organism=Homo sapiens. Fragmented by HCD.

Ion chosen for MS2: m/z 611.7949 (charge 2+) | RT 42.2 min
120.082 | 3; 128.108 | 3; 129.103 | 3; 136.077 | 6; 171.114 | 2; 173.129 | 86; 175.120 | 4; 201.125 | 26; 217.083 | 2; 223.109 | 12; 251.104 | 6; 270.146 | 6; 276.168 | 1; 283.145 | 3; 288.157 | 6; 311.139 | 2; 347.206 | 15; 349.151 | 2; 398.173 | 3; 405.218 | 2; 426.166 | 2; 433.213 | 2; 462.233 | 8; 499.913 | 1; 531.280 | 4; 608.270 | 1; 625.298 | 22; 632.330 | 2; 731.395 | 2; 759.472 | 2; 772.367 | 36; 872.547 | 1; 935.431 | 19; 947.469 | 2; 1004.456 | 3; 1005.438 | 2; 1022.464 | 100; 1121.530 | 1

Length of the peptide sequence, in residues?
10 residues in total.

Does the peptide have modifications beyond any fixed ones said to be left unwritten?
Negative.

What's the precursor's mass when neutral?
In daltons, 1221.575, from (m/z − 1.00728) × 2.

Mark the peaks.
120.082 Imm-F, 136.077 Imm-Y, 173.129 a2, 175.120 y1, 201.125 b2, 223.109 int SY-28, 251.104 int SY, 270.146 b3-18, 276.168 y2, 283.145 int YF-28, 288.157 b3, 311.139 int YF, 347.206 y3, 398.173 int SYF, 426.166 int FYD, 433.213 b4-18, 462.233 y4, 608.270 y5-17, 625.298 y5, 772.367 y6, 935.431 y7, 1004.456 y8-18, 1005.438 y8-17, 1022.464 y8, 1121.530 y9

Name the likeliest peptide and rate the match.
* TVSYFYDATR, very high, 99%

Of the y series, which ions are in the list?
y1, y2, y3, y4, y5, y6, y7, y8 and y9.